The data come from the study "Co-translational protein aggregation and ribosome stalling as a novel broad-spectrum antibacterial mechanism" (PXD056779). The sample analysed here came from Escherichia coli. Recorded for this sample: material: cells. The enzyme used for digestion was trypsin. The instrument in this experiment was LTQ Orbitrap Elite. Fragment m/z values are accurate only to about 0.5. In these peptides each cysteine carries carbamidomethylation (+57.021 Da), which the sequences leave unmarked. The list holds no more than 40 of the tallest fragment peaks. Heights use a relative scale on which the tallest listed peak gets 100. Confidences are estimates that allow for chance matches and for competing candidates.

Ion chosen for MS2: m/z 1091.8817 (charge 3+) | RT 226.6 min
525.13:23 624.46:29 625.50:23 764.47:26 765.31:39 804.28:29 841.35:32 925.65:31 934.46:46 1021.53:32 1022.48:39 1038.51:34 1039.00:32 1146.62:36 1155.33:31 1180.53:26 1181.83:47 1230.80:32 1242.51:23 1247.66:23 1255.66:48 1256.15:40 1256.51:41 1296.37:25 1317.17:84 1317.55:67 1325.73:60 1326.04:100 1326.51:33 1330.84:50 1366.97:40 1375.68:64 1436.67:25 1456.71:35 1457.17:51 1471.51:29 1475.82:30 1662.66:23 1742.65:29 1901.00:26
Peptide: DFVYVGDVADVNLWFLENGVSGIFNLGTGR
Posterior probability: 90%
Modified residues: none; Elemental formula: C151H221N37O45; Calculated mass: 3272.6142 Da; Matched intensity: 33%; Bond coverage: 9 of 29; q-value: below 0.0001; From protein: ADP-L-glycero-D-manno-heptose-6-epimerase (hldD, P67911); Residues the ladder does not order: D1-V3, G6-V11, N12-W14, F15-V20, G22-I23, F24-G27, T28-R30
Annotated peaks: 1326.04 y25^2+; 1375.68 y26^2+; 1457.17 y27^2+; 1255.66 b23^2+; 934.46 y9; 841.35 y16^2+; 1021.53 y10; 624.46 b5; 1471.51 b27^2+; 764.47 y7; 1180.53 b11; 525.13 b4